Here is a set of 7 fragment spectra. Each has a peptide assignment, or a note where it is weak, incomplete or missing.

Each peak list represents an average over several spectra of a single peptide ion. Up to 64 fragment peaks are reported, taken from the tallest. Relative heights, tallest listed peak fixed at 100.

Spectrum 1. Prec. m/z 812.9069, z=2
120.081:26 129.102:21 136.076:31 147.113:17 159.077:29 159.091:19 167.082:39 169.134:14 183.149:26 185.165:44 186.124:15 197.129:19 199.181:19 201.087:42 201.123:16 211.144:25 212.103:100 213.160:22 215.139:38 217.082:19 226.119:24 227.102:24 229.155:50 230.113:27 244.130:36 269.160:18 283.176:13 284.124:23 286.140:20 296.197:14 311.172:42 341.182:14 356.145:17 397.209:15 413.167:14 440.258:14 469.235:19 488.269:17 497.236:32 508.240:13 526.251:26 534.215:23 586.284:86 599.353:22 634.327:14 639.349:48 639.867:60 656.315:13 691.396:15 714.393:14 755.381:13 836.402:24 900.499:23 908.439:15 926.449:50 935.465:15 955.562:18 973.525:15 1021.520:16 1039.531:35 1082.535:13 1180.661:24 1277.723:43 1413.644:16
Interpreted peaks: 586.284 y6, 397.209 b4, 526.251 b5 +E, 926.449 b9, 1039.531 b10 +I, 201.087 y2-18, 1082.535 y11-17, 508.240 b5-18, 908.439 b9-18, 1021.520 b10-18, 284.124 int(GPE), 286.140 int(VGE), 311.172 int(PNV), 356.145 int(PEE), 413.167 int(GPEE), 469.235 int(PEEI), 497.236 int(PNVGE)
Shortlist:
* LGPEEITADIPNVGEA (prob. 0.90)

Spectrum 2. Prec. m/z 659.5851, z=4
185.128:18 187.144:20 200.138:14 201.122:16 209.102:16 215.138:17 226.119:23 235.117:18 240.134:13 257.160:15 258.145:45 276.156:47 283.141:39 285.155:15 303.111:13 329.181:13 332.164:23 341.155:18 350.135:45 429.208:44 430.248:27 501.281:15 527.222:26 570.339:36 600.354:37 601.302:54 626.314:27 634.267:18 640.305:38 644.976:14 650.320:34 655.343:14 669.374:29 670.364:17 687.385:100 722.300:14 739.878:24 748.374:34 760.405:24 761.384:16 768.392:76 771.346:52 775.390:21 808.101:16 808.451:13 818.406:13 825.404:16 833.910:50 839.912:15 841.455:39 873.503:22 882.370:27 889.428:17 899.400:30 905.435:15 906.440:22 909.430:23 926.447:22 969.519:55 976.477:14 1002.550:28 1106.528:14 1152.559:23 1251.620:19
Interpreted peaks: 276.156 y2 +EK, 634.267 y6, 909.430 y8 +FK, 1152.559 y10 +DK, 1251.620 y11 +V, 626.314 y11^2, 739.878 y13^2 +NI, 768.392 y14^2 +G, 833.910 y15^2 +M, 926.447 y17^2 +GQ, 650.320 y18^3 +P, 761.384 y21^3 +FVS, 501.281 b4, 600.354 b5 +V, 687.385 b6 +S, 841.455 b8 +PG, 969.519 b9 +Q, 258.145 y2-18, 825.404 y15-17^2, 889.428 y16-17^2, 669.374 b6-18, 670.364 b6-17, 226.119 int(PQ), 283.141 int(PGQ), 285.155 int(GNI), 303.111 int(MGN)
Shortlist:
* KPQFVSPGQMGNIVDKFKEGGN[Deamidated]EK (prob. 0.99)

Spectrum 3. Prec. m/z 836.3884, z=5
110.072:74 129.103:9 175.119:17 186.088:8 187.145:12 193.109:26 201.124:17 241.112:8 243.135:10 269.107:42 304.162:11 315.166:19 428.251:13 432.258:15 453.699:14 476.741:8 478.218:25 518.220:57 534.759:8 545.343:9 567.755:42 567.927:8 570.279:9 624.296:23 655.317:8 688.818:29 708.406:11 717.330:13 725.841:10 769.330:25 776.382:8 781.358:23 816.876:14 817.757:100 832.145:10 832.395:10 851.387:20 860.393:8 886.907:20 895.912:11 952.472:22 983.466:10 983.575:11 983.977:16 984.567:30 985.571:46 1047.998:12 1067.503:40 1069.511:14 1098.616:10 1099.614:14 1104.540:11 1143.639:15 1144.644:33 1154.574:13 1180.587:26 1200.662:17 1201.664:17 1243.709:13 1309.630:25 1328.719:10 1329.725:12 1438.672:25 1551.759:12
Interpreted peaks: 478.218 b8^2, 534.759 b9^2 +I, 570.279 b10^2 +A, 129.103 y1-18, 243.135 b4-18^2, 110.072 imm(H)
Shortlist:
* KPNYHAEDIAAAC[Carbamidomethyl]DTLHEFDLPEHLVVDFSHGNC[Carbamidomethyl]QK (prob. 0.60)

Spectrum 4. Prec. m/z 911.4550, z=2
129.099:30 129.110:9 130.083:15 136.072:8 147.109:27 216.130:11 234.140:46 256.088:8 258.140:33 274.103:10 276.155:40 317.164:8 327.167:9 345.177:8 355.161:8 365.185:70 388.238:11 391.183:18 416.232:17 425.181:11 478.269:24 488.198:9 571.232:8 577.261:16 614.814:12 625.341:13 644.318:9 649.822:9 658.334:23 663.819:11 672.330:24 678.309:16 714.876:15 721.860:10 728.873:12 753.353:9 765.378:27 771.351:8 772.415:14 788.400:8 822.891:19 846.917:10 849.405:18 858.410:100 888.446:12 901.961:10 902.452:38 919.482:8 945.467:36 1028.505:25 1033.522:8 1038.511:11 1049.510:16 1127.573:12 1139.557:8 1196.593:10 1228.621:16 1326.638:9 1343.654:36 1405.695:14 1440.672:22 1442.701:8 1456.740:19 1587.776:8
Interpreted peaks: 365.185 y3 +MSK, 478.269 y4 +I, 625.341 y5 +F, 788.400 y6 +Y, 317.164 b3 +KGM, 416.232 b4 +V, 644.318 b6 +NN, 772.415 b7 +K, 919.482 b8 +F, 129.099 y1-18, 216.130 y2-18, 1326.638 b11-18, 663.819 b11-18^2, 388.238 a4, 902.452 precursor-18^2
Shortlist:
* KGMVNNKFN[Deamidated]YFIMSK (prob. 0.55)
* KGMVN[Deamidated]NKFNYFIMSK (prob. 0.25)
* KGMVNN[Deamidated]KFNYFIMSK (prob. 0.20)
Localization is not certain.

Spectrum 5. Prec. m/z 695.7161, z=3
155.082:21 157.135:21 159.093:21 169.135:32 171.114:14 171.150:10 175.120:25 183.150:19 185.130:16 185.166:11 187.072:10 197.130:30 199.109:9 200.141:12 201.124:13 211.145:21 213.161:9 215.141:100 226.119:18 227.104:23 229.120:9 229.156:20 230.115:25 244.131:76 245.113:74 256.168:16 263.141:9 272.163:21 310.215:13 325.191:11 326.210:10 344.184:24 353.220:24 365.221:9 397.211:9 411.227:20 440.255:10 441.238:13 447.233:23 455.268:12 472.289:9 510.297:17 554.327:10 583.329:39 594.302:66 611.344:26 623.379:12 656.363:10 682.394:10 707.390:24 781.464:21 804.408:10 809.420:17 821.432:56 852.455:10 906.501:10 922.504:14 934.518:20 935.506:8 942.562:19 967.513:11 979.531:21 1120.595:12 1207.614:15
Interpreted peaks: 175.120 y1 +R, 447.233 y4 +NSA, 594.302 y5 +F, 707.390 y6 +L, 821.432 y7 +N, 934.518 y8 +I, 1207.614 y11 +SGE, 185.130 b2 +LA, 804.408 y7-17, 157.135 a2, 272.163 int(LAS), 353.220 int(APLA), 411.227 int(PLAE), 510.297 int(PLAEV), 623.379 int(PLAEVL), 935.506 y8+i
Shortlist:
* LAPLAEVLASGEINLFNSAR (prob. 0.90)

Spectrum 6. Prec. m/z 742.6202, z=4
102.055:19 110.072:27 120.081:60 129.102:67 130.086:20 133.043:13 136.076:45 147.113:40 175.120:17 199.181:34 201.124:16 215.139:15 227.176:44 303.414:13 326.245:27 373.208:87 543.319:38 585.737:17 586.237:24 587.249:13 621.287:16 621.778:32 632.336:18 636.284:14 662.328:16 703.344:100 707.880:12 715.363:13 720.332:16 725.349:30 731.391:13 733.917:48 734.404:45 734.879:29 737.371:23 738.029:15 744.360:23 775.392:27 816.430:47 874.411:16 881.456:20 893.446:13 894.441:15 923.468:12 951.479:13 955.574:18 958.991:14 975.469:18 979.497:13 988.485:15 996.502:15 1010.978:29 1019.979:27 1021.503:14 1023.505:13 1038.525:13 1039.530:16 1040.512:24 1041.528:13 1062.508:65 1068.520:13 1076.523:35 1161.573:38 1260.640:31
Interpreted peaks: 147.113 y1 +K, 373.208 y3 +PE, 543.319 y5 +GL, 703.344 y6 +C[Carbamidomethyl], 816.430 y7 +I, 923.468 y16^2, 958.991 y17^2 +A, 1023.505 y18^2 +E, 775.392 b7, 1019.979 b18^2, 1076.523 b19^2 +L, 129.102 y1-18, 130.086 y1-17, 1010.978 b18-18^2, 102.055 imm(E), 120.081 imm(F), 133.043 imm(C(cam)), 136.076 imm(Y)
Shortlist:
* LKSDPYAFEAQM[Oxidation]RPETASLIC[Carbamidomethyl]GLPEK (prob. 0.90)

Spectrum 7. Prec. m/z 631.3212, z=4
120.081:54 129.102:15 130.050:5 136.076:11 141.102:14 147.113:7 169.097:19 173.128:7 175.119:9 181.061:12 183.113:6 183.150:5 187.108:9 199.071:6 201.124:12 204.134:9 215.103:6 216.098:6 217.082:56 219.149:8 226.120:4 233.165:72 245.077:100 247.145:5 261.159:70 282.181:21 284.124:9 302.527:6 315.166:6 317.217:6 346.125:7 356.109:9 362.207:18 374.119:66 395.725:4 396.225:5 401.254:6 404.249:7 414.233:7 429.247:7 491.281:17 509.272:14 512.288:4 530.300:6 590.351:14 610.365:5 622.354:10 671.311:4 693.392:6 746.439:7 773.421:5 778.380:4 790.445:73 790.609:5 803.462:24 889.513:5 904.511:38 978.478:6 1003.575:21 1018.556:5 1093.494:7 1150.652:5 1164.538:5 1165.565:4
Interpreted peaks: 147.113 y1 +K, 362.207 y3 +TN, 509.272 y4 +F, 622.354 y5 +L, 693.392 y6 +A, 790.445 y7 +P, 395.725 y7^2, 889.513 y8 +V, 1018.556 y9 +E, 129.102 y1-18, 773.421 y7-17, 226.120 b2-18, 282.181 int(PAL), 356.109 int(DEE-18), 374.119 int(DEE), 429.247 int(PALF), 530.300 int(PALFT), 120.081 imm(F)
Shortlist:
* KN[Deamidated]TPGTMM[Oxidation]ILRDEEVPALFTNK (prob. 0.45)
* KN[Deamidated]TPGTM[Oxidation]MILRDEEVPALFTNK (prob. 0.45)
Localization is not certain.

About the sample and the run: Organism(s): Escherichia coli. The peptide ions were fragmented by HCD.